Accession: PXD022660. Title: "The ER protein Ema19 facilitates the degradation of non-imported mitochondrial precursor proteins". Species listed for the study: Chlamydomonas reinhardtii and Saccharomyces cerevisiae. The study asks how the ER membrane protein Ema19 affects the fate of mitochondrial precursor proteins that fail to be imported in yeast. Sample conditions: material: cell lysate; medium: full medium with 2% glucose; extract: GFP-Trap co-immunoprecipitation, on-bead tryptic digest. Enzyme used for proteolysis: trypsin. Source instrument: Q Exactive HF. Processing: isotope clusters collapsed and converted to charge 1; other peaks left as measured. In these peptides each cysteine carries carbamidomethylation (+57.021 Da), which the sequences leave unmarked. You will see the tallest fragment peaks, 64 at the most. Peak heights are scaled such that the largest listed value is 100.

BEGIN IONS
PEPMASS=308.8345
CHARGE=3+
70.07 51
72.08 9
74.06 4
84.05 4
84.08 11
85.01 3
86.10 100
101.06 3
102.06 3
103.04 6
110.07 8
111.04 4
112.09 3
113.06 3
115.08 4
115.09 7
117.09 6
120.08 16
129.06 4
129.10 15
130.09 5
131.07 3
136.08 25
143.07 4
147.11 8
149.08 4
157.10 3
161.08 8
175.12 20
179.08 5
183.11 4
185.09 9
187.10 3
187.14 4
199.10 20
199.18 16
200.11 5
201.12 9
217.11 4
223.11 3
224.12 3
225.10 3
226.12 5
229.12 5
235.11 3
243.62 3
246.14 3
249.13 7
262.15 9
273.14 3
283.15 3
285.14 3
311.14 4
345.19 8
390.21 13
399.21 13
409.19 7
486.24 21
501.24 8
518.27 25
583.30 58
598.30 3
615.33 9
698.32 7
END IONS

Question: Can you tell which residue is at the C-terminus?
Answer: Arginine (R)

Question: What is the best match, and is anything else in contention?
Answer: LIDPSHSR
Posterior probability: 0.99
Other possibilities: nothing close

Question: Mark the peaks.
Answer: immonium P = 70.07, immonium L/I = 86.10, immonium H = 110.07, immonium R-NH3 = 112.09, int PS-CO = 157.10, y1 = 175.12, int PS = 185.09, a2 = 199.18, y3²⁺ = 200.11, int ID-CO = 201.12, int SH = 225.10, int ID = 229.12, y4-NH3²⁺ = 235.11, y4²⁺ = 243.62, y2 = 262.15, y5-H2O²⁺ = 283.15, y3 = 399.21, int PSHS = 409.19, y4 = 486.24, y5 = 583.30, y6 = 698.32

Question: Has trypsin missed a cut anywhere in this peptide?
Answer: None.

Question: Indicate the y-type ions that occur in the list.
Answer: y1, y2, y3, y4, y5 and y6.